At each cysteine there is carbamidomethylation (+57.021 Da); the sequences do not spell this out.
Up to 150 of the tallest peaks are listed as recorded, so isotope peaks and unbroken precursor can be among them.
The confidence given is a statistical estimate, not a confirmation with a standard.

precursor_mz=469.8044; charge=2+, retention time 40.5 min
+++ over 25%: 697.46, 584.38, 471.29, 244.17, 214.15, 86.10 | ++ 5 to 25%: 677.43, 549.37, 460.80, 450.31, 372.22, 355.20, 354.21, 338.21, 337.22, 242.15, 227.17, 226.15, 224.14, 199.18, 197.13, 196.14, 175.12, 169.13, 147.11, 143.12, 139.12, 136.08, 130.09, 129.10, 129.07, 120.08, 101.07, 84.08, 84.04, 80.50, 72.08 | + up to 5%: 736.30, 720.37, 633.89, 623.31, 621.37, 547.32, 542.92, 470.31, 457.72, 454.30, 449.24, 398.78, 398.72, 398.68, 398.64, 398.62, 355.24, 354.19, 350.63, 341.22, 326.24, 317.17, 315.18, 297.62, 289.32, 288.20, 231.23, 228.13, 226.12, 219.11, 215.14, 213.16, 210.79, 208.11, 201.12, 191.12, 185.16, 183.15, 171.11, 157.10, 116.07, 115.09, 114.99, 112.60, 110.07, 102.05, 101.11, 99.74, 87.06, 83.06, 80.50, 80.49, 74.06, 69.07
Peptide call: QILIVQPK
Estimated confidence: 99%
Chemical formula: C44H79N11O11
Calculated monoisotopic mass: 937.5961 Da
Backbone bonds with an ion: 5 of 7
Protein: Putative rhoptry associated membrane antigen (A0A3Q0KHA7)
Measured neutral mass: 937.594 Da
Annotation: 72.08 (Imm-V) | 84.04 (Imm-Q-NH3) | 84.08 (Imm-K-NH3) | 86.10 (Imm-L/I) | 101.07 (a1) | 101.11 (Imm-K) | 129.10 (y1-H2O) | 130.09 (y1-NH3) | 147.11 (y1) | 185.16 (internal IV-CO) | 199.18 (internal IL-CO) | 213.16 (internal IV) | 214.15 (a2) | 224.14 (b2-H2O) | 226.12 (internal QP) | 226.15 (y2-H2O) | 227.17 (internal IL) | 228.13 (internal VQ) | 242.15 (b2) | 244.17 (y2) | 326.24 (internal LIV) | 337.22 (b3-H2O) | 338.21 (b3-NH3) | 341.22 (internal IVQ) | 354.21 (y3-H2O) | 355.20 (y3-NH3) | 355.24 (b3) | 372.22 (y3) | 450.31 (b4-H2O) | 454.30 (internal LIVQ) | 460.80 (precursor-H2O++) | 549.37 (b5-H2O) | 584.38 (y5) | 677.43 (b6-H2O) | 697.46 (y6)

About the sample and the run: Species: Schistosoma mansoni. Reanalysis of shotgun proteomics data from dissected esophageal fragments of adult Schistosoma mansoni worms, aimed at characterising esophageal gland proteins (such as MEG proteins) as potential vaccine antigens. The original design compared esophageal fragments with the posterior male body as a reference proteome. Conditions of this sample: material: esophageal fragment of adult worm; time: adult, 45 days after mouse infection. Digested with trypsin. Measurements were performed with Q Exactive HF as the instrument.